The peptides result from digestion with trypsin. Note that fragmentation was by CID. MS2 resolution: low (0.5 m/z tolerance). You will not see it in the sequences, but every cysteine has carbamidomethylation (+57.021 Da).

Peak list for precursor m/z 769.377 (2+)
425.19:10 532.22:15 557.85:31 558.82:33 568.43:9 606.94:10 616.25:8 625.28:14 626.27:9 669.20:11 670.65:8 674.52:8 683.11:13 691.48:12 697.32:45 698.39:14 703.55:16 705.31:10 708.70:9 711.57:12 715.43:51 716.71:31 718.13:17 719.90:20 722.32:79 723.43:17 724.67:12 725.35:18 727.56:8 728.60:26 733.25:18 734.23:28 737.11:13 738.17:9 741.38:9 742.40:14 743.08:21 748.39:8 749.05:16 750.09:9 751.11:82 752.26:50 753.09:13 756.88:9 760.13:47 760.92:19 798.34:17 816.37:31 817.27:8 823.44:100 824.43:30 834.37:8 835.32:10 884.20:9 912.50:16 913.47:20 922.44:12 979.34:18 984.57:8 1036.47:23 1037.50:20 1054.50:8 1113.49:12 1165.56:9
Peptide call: AATEEGGVTPSIYSR (prob. 0.99)
Modified residues: none | Chemical formula: C65H104N18O25 | Matched intensity: 44% | Backbone bonds with an ion: 8 of 14 | Neutral mass: 1536.739 Da | Residues the ladder does not order: A1-E4, S11-I12, Y13-R15
Marked peaks:
* 425.19 = y3
* 616.25 = b7
* 625.28 = y5
* 697.32 = b8-H2O
* 698.39 = b8-H2O isotope
* 705.31 = y6-NH3
* 715.43 = b8
* 722.32 = y6
* 723.43 = y6 isotope
* 760.13 = precursor-H2O^2+
* 798.34 = b9-H2O
* 816.37 = b9
* 817.27 = b9 isotope
* 823.44 = y7
* 824.43 = y7 isotope
* 913.47 = b10
* 922.44 = y8
* 979.34 = y9
* 1036.47 = y10
* 1113.49 = b12
* 1165.56 = y11